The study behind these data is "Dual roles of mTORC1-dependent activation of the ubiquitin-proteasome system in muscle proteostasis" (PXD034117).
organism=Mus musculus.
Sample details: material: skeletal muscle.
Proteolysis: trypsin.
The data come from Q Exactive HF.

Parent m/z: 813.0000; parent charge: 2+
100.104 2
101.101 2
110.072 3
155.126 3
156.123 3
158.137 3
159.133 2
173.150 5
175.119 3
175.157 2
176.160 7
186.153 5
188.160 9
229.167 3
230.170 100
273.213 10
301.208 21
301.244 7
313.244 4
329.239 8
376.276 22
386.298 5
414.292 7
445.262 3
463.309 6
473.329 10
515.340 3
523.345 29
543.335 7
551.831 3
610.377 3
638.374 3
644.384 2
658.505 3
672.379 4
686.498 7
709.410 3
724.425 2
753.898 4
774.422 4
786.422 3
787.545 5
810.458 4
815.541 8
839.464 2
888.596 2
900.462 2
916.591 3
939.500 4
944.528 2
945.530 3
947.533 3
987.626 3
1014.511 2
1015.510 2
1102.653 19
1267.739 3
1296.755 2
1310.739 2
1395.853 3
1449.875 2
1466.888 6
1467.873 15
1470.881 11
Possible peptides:
  (tmt)-VK(tmt)ETADFK(tmt), probability 99%
Elemental formula: C66[13C]12H128N13[15N]3O20; Precursor mass error: +3.1 ppm; Explained intensity: 53%; Backbone bonds with an ion: 7 of 7; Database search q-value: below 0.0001
Annotation:
m/z 230.170: intact tag
m/z 301.244: a1+
m/z 329.239: b1+
m/z 376.276: y1+
m/z 523.345: y2+
m/z 551.831: b6++
m/z 638.374: y3+
m/z 658.505: a2+
m/z 686.498: b2+
m/z 709.410: y4+
m/z 787.545: a3+
m/z 810.458: y5+
m/z 815.541: b3+
m/z 888.596: a4+
m/z 916.591: b4+
m/z 939.500: y6+
m/z 987.626: b5+
m/z 1102.653: b6+
m/z 1296.755: y7+